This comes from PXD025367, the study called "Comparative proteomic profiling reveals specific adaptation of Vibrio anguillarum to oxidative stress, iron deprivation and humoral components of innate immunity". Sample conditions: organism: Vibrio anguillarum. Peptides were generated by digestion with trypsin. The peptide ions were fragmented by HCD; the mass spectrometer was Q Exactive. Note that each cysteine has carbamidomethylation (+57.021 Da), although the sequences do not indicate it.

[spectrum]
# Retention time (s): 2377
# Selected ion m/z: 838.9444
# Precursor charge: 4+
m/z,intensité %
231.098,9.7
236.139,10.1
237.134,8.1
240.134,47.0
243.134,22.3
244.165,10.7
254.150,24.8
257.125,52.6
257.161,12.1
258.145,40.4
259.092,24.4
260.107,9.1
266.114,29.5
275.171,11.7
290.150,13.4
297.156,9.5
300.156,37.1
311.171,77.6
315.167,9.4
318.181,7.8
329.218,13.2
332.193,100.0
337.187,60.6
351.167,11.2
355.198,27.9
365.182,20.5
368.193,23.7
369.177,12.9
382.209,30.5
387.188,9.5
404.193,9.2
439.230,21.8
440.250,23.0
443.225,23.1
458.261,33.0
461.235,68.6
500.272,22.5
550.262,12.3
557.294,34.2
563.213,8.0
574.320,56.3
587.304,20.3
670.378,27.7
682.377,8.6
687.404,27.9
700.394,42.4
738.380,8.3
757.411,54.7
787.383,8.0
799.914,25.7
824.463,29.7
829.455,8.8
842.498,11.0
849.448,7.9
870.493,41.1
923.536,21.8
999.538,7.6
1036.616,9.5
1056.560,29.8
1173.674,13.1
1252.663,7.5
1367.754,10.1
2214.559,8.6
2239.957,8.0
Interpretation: SLKEELGIEGPVNAAFVCAGHHIVHIIQ[Deamidated]GQK 98%
Theoretical neutral mass: 3351.7398 Da; Matched intensity: 79%; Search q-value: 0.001; Precursor neutral mass: 3351.748 Da; Order taken from the database: S1-K3, P11-F16, C18-A19, G20-H21, Q30-K31
Assignments:
231.098	internal-EE-CO
237.134	internal-VH
243.134	internal-EL
254.150	internal-GPV
257.125	internal-NAA
257.161	y2-H2O
258.145	y2-NH3
259.092	internal-EE
260.107	internal-VC
275.171	y2
290.150	internal-AAF
300.156	internal-ELG
311.171	internal-PVN
315.167	y3-NH3
318.181	internal-AFV
329.218	b3
332.193	y3
368.193	internal-GPVN
369.177	internal-KEE-H2O
382.209	internal-PVNA
387.188	internal-KEE
404.193	internal-NAAF
440.250	b4-H2O
443.225	y4-H2O
458.261	b4
461.235	y4
500.272	b9++
557.294	y5-NH3
574.320	y5
587.304	b5
670.378	y6-NH3
682.377	b6-H2O
687.404	y6
700.394	b6
757.411	b7
799.914	y14++
824.463	y7
842.498	a8
849.448	y15++
870.493	b8
923.536	y8
999.538	b9
1036.616	y9
1056.560	b10
1173.674	y10
1367.754	y12